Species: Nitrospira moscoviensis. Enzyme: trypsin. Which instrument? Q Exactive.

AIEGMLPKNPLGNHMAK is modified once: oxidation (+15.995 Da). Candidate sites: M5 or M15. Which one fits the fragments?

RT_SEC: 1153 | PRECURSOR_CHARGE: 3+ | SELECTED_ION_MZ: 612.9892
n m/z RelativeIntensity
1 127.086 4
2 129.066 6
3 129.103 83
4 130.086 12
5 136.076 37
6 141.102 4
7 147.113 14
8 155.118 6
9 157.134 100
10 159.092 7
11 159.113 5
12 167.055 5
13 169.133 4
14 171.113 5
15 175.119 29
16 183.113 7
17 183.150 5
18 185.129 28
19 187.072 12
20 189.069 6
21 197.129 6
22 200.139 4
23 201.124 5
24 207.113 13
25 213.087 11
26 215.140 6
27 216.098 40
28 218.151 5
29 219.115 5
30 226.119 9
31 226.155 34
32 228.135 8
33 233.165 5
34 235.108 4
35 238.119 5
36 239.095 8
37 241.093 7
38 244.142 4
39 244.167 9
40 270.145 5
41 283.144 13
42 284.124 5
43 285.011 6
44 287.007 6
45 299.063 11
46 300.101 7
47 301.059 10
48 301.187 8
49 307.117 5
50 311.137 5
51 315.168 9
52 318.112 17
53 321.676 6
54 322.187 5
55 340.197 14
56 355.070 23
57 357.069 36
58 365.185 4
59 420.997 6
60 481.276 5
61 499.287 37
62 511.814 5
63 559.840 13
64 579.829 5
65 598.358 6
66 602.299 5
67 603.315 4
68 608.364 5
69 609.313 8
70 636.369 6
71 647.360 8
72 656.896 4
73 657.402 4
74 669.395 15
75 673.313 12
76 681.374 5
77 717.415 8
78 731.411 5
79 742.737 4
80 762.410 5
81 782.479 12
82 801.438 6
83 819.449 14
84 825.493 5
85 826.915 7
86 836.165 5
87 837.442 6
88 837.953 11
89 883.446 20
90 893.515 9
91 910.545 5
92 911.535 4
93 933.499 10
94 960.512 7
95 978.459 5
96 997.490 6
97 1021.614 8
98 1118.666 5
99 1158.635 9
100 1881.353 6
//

M15 fits y3 at 365.185, y6 at 673.313 and y9 at 997.490; the alternative, M5, fails to. The modified residue is M15: AIEGMLPKNPLGNHM[+15.9949]AK.

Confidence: 0.99
Explained peaks: 129.103 is y1-H2O, 130.086 is y1-NH3, 147.113 is y1, 157.134 is a2, 185.129 is b2, 200.139 is y2-H2O, 201.124 is y2-NH3, 218.151 is y2, 300.101 is int(EGM-H2O), 301.187 is y3-CH4SO, 318.112 is int(EGM), 340.197 is int(PKN), 365.185 is y3, 603.315 is y11-NH3^2+, 609.313 is y6-CH4SO, 673.313 is y6, 762.410 is y14^2+, 819.449 is y8-CH4SO, 826.915 is y15^2+, 883.446 is y8, 997.490 is y9, 1158.635 is y11-CH4SO